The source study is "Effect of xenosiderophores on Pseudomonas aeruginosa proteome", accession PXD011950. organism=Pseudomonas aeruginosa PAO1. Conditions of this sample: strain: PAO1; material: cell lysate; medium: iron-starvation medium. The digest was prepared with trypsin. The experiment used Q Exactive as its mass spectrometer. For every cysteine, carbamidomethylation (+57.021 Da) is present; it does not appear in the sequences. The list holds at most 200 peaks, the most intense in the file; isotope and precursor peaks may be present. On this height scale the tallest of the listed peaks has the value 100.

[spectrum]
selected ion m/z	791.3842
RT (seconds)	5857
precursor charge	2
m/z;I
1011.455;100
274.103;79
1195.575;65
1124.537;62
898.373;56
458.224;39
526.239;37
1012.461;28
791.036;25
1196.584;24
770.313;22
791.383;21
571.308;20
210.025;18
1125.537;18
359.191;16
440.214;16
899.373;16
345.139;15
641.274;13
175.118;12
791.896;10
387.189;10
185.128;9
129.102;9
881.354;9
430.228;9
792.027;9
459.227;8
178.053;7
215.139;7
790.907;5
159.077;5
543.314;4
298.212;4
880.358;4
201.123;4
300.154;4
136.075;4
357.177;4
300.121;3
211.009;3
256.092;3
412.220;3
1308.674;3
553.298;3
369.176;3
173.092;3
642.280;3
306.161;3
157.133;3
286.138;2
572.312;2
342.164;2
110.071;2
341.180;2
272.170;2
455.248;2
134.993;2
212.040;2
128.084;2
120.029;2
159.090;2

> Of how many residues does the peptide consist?
Peptide length = 14 residues.

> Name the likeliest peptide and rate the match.
TGDIAIIQEDGYMR
Match confidence: almost certain, 99%
Also possible: none

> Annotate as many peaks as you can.
m/z 136.075: imm Y
m/z 157.133: int. IA-CO
m/z 159.077: b2
m/z 175.118: y1
m/z 185.128: int. IA
m/z 256.092: b3-H2O
m/z 274.103: b3
m/z 286.138: int. GDI
m/z 298.212: int. IAI
m/z 300.154: int. DIA
m/z 306.161: y2
m/z 357.177: int. GDIA
m/z 359.191: a4
m/z 369.176: b4-H2O
m/z 387.189: b4
m/z 430.228: a5
m/z 440.214: b5-H2O
m/z 458.224: b5
m/z 459.227: b5 M+1
m/z 526.239: y4
m/z 543.314: a6
m/z 553.298: b6-H2O
m/z 571.308: b6
m/z 572.312: b6 M+1
m/z 641.274: y5
m/z 642.280: y5 M+1
m/z 770.313: y6
m/z 791.383: precursor²⁺
m/z 880.358: y7-H2O
m/z 881.354: y7-NH3
m/z 898.373: y7
m/z 899.373: y7 M+1
m/z 1011.455: y8
m/z 1012.461: y8 M+1
m/z 1124.537: y9
m/z 1125.537: y9 M+1
m/z 1195.575: y10
m/z 1196.584: y10 M+1
m/z 1308.674: y11